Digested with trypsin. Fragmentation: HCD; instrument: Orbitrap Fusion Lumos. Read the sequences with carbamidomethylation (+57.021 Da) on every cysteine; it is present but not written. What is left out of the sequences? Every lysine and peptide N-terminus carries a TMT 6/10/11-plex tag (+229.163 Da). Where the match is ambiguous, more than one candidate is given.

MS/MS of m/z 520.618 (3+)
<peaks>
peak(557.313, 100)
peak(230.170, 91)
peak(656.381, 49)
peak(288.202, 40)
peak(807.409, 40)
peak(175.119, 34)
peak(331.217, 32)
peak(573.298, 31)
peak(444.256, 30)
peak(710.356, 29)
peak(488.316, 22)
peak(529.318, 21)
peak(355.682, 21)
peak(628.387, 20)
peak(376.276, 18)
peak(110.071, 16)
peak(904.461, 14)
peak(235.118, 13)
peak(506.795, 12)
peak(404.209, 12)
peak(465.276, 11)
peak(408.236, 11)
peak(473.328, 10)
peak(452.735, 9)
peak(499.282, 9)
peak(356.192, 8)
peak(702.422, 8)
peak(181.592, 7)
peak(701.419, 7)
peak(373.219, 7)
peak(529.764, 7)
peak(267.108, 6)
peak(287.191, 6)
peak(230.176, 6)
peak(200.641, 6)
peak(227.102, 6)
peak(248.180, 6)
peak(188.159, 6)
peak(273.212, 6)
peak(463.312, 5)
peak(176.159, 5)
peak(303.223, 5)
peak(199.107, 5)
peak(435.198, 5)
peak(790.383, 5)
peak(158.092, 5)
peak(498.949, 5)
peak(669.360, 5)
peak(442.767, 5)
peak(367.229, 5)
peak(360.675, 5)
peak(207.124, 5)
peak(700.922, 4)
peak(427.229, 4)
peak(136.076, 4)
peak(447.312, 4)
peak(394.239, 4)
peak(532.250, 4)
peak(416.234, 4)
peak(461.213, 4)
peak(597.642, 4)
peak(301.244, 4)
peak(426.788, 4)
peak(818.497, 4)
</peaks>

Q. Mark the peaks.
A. 110.07 -> H immonium | 158.09 -> y1-NH3 | 175.12 -> y1 | 199.11 -> internal PT | 207.12 -> internal PH-CO | 227.10 -> internal PE | 230.17 -> whole tag | 235.12 -> internal PH | 267.11 -> internal HE | 303.22 -> a1 | 331.22 -> b1 | 355.68 -> y6^2+ | 356.19 -> y3-NH3 | 373.22 -> y3 | 404.21 -> y7^2+ | 427.23 -> y4-NH3 | 435.20 -> internal PHEA | 444.26 -> y4 | 452.74 -> y8^2+ | 461.21 -> internal PPHE | 529.32 -> a3 | 532.25 -> internal PPHEA | 557.31 -> b3 | 573.30 -> y5 | 628.39 -> a4 | 656.38 -> b4 | 710.36 -> y6 | 790.38 -> y7-NH3 | 807.41 -> y7 | 904.46 -> y8

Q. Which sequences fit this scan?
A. TPEVPPHEAPTR (firm)

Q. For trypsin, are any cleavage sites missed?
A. Zero missed sites.

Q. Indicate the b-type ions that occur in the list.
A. b1, b3 and b4.